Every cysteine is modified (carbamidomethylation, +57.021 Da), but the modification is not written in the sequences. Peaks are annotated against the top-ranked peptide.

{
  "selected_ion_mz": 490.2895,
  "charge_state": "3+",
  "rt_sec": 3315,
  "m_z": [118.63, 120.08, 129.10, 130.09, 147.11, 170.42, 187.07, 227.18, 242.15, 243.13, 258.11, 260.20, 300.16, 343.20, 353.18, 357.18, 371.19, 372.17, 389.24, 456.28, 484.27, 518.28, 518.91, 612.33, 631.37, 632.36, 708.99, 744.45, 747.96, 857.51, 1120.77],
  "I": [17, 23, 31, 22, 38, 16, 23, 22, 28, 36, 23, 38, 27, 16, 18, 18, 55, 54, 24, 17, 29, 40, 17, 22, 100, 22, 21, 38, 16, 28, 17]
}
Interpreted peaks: 147.11 [y1 +K] | 260.20 [y2 +I] | 389.24 [y3 +E] | 518.28 [y4 +E] | 631.37 [y5 +L] | 744.45 [y6 +L] | 242.15 [b3 +LAG] | 371.19 [b4 +E] | 484.27 [b5 +L] | 612.33 [b6 +Q] | 129.10 [y1-H2O] | 130.09 [y1-NH3] | 353.18 [b4-H2O] | 343.20 [a4] | 456.28 [a5] | 187.07 [int GE] | 227.18 [int LL] | 243.13 [int EL] | 258.11 [int AGE] | 300.16 [int GEL] | 372.17 [int LEE]
Possible sequences:
- LAGELQLLLEEIK	99%
Mods: none; Elemental formula: C67H117N15O21; Calculated mass: 1467.8548 Da; Explained intensity: 78%; Neutral mass: 1467.847 Da

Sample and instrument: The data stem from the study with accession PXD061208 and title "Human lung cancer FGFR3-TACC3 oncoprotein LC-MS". The sample derives from Homo sapiens. enzyme=trypsin. MS2 spectra: HCD, acquired on Orbitrap Exploris 480.